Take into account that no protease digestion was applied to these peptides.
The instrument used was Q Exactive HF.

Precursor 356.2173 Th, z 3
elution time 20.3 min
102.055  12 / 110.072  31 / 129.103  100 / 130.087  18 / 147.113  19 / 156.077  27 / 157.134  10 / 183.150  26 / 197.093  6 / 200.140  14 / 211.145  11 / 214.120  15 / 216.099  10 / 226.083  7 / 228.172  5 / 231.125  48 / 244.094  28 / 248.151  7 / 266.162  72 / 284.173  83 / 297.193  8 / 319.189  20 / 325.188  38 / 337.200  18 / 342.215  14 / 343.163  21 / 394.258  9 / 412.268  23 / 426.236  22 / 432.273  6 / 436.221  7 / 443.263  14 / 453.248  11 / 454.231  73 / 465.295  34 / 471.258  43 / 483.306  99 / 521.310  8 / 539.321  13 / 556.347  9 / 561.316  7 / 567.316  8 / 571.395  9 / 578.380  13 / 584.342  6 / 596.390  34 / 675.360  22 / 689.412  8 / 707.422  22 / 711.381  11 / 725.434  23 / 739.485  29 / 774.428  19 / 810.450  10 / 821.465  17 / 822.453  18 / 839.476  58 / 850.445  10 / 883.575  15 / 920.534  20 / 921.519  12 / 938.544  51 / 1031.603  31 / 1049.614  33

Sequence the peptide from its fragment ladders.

Taking the precursor at m/z 356.2173 with its charge of 3+, we get a neutral mass of 1065.630 Da.

y series | from C-terminus | start H2O + H+ (19.018):
y1 147.113: +128.095 = K
y2 284.173: +137.060 = H
y3 412.268: +128.095 = K
y4 483.306: +71.038 = A
y5 596.390: +113.084 = L/I
y6 725.434: +129.044 = E
y7 839.476: +114.042 = N
y8 938.544: +99.068 = V
From the end of the y ladder to the whole peptide (MH+): 128.09 = K

b series, N-terminal end first, starting from the mass of a proton (1.007):
b2 228.172: +227.165 = tentatively K + V, order unknown
b3 342.215: +114.043 = N
b4 471.258: +129.043 = E
b5 584.342: +113.084 = L/I
b ion 920.534: +336.192 = unidentified residues
Subtract the last b ion from the whole peptide (MH+, less water): 128.09 = K

So the match is KVNEIAKHK, and its mass works out to 1065.629 Da. Telling L from I takes more than these masses.

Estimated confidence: confident, 99%
Fragment matches: 147.113 -> y1, 284.173 -> y2, 412.268 -> y3, 483.306 -> y4, 596.390 -> y5, 725.434 -> y6, 839.476 -> y7, 938.544 -> y8, 228.172 -> b2, 342.215 -> b3, 471.258 -> b4, 584.342 -> b5, 920.534 -> b8, 129.103 -> y1-H2O, 130.087 -> y1-NH3, 266.162 -> y2-H2O, 394.258 -> y3-H2O, 465.295 -> y4-H2O, 707.422 -> y6-H2O, 821.465 -> y7-H2O, 822.453 -> y7-NH3, 921.519 -> y8-NH3, 211.145 -> b2-NH3, 325.188 -> b3-NH3, 453.248 -> b4-H2O, 454.231 -> b4-NH3, 567.316 -> b5-NH3, 319.189 -> b6-H2O²⁺, 443.263 -> a4, 556.347 -> a5, 200.140 -> int. AK, 214.120 -> int. VN, 216.099 -> int. NE-CO, 226.083 -> int. NE-H2O, 244.094 -> int. NE, 337.200 -> int. AKH, 343.163 -> int. VNE, 102.055 -> immonium E, 110.072 -> immonium H